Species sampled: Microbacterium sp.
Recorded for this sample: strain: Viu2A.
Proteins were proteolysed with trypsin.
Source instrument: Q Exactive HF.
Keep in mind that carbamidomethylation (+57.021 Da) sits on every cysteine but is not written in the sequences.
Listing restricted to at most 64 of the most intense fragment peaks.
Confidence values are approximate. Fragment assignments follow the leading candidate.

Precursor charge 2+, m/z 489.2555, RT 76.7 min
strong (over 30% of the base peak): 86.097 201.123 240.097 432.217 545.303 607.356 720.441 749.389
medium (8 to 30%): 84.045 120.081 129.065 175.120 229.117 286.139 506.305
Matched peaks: 175.120 -> y1, 432.217 -> y4, 545.303 -> y5, 749.389 -> y7, 229.117 -> b2, 286.139 -> b3, 201.123 -> a2, 129.065 -> internal GA, 84.045 -> imm(E-H2O), 86.097 -> imm(L/I), 120.081 -> imm(F)
Shortlist:
- DLGFLGAER (prob. 0.99)
Elemental formula: C43H68N12O14
Order taken from the database: D1-L2, G6-E8